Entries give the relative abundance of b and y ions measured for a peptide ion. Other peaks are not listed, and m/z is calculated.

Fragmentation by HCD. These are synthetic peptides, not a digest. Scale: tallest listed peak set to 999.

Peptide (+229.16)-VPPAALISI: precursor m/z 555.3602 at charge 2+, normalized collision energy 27
132.102 | 30 y1
219.134 | 280 y2
329.239 | 50 b1
332.218 | 60 y3
594.381 | 90 b4
665.418 | 859 b5
778.502 | 999 b6
891.586 | 190 b7
978.619 | 10 b8

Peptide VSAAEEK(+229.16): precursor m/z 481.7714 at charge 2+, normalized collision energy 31
187.108 | 190 b2
258.145 | 210 b3
329.182 | 130 b4
353.203 | 180 y4++
376.276 | 769 y1
388.721 | 70 y5++
432.237 | 100 y6++
505.318 | 999 y2
634.361 | 989 y3
705.398 | 709 y4
776.435 | 410 y5
863.467 | 150 y6

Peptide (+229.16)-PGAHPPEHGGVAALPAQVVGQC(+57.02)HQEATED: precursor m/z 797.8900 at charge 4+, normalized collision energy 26
134.045 | 10 y1
263.087 | 70 y2
364.135 | 80 y3
422.558 | 10 b11+++
435.172 | 20 y4
446.237 | 20 b12+++
469.916 | 90 b13+++
507.611 | 90 b14+++
526.777 | 10 b8++
539.961 | 40 b15+++
563.641 | 70 b16+++
587.725 | 10 y10++
592.340 | 40 b4
606.327 | 380 b17+++
633.333 | 60 b11++
637.259 | 40 y11++
639.349 | 190 b18+++
668.852 | 70 b12++
672.372 | 30 b19+++
691.379 | 20 b20+++
704.370 | 360 b13++
760.912 | 999 b14++
834.868 | 20 y15++
844.957 | 100 b16++
875.782 | 40 b24+++
908.986 | 180 b17++
918.796 | 170 b25+++
942.475 | 240 b26+++
958.521 | 80 b18++
976.158 | 70 b27+++
989.363 | 20 y8
1008.055 | 30 b19++
1117.422 | 20 y9
1174.443 | 130 y10
1273.511 | 70 y11
1372.580 | 20 y12

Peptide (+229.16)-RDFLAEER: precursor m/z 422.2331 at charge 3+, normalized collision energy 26
175.119 | 689 y1
193.639 | 40 b1++
251.153 | 999 b2++
252.624 | 30 y4++
304.162 | 460 y2
324.687 | 40 b3++
381.229 | 100 b4++
416.748 | 190 b5++
433.204 | 130 y3
481.269 | 859 b6++
504.241 | 549 y4
545.790 | 959 b7++
617.325 | 100 y5
764.394 | 460 y6

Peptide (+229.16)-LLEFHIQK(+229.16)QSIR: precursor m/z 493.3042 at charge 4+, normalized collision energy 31
175.119 | 90 y1
343.254 | 60 b1
375.235 | 20 y3
413.589 | 270 y8+++
430.779 | 120 y5++
435.258 | 270 b5++
456.338 | 100 b2
462.612 | 370 y9+++
489.974 | 40 b8+++
491.800 | 40 b6++
494.809 | 659 y6++
503.294 | 30 y4
532.661 | 20 b9+++
543.321 | 30 y11+++
551.351 | 999 y7++
555.829 | 30 b7++
561.671 | 50 b10+++
585.381 | 569 b3
599.366 | 30 b11+++
619.880 | 200 y8++
693.414 | 50 y9++
732.449 | 430 b4
734.458 | 40 b8++
757.936 | 30 y10++
814.478 | 50 y11++
869.508 | 50 b5

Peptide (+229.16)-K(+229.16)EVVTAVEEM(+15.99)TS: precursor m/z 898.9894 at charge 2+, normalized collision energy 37
106.050 | 20 y1
207.098 | 70 y2
354.133 | 40 y3
543.850 | 999 b6++
587.428 | 120 b1
593.384 | 490 b7++
657.905 | 539 b8++
716.471 | 190 b2
722.427 | 290 b9++
795.944 | 20 b10++
815.539 | 190 b3
914.608 | 170 b4
1015.655 | 130 b5
1086.692 | 190 b6
1185.761 | 90 b7
1314.803 | 70 b8
1443.846 | 20 b9

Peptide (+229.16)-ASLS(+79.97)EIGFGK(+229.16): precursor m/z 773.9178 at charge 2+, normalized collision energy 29
301.207 | 490 b1
376.276 | 569 y1
388.239 | 380 b2
433.297 | 410 y2
501.323 | 380 b3
580.366 | 230 y3
637.387 | 999 y4
750.471 | 490 y5
797.364 | 60 b5
879.514 | 390 y6
910.448 | 180 b6
1046.512 | 100 y7
1246.628 | 60 y9